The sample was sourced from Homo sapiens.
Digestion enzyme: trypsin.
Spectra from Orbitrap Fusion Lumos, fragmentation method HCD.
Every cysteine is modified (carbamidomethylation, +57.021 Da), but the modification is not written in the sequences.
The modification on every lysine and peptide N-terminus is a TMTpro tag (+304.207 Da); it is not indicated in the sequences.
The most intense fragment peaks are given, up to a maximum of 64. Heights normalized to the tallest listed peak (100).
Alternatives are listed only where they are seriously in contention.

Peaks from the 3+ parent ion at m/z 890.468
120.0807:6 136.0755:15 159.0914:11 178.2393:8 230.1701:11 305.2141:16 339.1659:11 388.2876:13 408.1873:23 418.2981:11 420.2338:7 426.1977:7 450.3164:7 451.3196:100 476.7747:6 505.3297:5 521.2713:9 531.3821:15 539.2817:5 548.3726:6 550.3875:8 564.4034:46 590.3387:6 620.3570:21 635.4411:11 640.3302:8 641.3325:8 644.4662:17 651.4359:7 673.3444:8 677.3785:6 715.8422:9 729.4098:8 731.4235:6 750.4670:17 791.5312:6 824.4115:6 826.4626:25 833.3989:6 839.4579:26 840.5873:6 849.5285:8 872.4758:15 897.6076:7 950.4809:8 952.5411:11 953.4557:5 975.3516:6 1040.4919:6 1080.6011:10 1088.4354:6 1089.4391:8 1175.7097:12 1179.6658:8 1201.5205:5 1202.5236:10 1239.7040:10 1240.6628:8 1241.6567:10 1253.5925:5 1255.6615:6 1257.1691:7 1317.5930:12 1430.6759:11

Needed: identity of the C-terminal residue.
Lysine (K)

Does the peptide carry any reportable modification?
Yes. To report: oxidation on M5 and oxidation on M14.

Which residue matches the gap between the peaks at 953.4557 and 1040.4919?
That is a gap of 87.0362, so it matches serine (S) (residue mass 87.0320).

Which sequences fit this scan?
SLDGM[Oxidation]ESYNLPFGM[Oxidation]NIIK 99%

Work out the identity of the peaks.
120.0807 = imm. F, 136.0755 = imm. Y, 305.2141 = whole tag, 451.3196 = y1, 505.3297 = b2, 564.4034 = y2, 620.3570 = b3, 677.3785 = b4, 791.5312 = y4, 824.4115 = b5, 953.4557 = b6, 1040.4919 = b7, 1175.7097 = y8-CH4SO, 1239.7040 = y8, 1253.5925 = b9-CH4SO, 1317.5930 = b9, 1430.6759 = b10

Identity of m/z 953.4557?
The peak at m/z 953.4557 belongs to b6, i.e. the first 6 residues (SLDGME), charge 1+.

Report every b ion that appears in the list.
b2, b3, b4, b5, b6, b7, b9 and b10.

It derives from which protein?
Solute carrier family 23 member 2 (SLC23A2, Q9UGH3), residues 594 to 611.

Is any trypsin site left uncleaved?
The peptide contains none.